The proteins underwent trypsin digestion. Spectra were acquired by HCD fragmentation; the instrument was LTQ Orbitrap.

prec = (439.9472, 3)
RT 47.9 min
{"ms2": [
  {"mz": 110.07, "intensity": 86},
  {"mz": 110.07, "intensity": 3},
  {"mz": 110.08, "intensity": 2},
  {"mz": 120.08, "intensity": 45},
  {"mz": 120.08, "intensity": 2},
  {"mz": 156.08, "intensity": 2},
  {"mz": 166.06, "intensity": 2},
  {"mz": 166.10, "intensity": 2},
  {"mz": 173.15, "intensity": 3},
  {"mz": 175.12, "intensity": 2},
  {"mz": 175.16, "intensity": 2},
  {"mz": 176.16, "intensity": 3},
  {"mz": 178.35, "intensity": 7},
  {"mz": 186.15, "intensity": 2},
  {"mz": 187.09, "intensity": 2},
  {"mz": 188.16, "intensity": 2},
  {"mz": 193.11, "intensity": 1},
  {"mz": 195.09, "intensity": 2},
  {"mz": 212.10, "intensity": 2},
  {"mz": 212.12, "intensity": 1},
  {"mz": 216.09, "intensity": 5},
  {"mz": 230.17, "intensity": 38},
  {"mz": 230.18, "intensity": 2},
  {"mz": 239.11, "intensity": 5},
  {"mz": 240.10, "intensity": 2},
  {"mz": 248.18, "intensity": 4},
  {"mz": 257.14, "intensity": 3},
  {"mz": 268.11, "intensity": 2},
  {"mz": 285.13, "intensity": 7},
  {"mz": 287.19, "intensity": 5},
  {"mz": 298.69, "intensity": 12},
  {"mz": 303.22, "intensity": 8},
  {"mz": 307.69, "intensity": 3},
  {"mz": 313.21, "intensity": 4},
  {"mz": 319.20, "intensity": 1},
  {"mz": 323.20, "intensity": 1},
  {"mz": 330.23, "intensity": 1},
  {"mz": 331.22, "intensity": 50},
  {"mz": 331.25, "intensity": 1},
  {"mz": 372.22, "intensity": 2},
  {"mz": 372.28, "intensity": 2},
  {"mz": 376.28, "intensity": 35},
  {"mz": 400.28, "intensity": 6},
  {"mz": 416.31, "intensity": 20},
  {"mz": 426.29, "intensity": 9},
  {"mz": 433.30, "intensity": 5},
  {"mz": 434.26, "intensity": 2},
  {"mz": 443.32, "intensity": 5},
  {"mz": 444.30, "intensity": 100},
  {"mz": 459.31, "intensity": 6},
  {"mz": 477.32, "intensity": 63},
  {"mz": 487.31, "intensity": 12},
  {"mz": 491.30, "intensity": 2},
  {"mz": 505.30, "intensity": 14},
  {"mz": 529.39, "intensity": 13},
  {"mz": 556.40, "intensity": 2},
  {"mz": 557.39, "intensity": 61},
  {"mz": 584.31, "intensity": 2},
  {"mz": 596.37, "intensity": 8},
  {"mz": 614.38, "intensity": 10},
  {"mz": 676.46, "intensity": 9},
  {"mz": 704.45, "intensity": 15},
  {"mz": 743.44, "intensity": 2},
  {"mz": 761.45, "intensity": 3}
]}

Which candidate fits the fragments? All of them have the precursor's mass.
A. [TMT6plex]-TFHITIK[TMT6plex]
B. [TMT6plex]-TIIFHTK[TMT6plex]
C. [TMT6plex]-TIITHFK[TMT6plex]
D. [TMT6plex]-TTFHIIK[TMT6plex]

Choice B ([TMT6plex]-TIIFHTK[TMT6plex]). A count of matched b and y ions gives 2 for A, 9 for B, 5 for C and 2 for D.

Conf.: firm, 99%
Peaks accounted for: {"110.07": "imm. H", "120.08": "imm. F", "230.17": "cleaved tag", "239.11": "HT internal", "257.14": "FH-CO internal", "285.13": "FH internal", "298.69": "y3-H2O 2+", "303.22": "a1", "307.69": "y3 2+", "331.22": "b1", "372.22": "y4-H2O 2+", "376.28": "y1", "416.31": "a2", "426.29": "b2-H2O", "444.30": "b2", "459.31": "y2-H2O", "477.32": "y2", "529.39": "a3", "557.39": "b3", "596.37": "y3-H2O", "614.38": "y3", "676.46": "a4", "704.45": "b4", "743.44": "y4-H2O", "761.45": "y4"}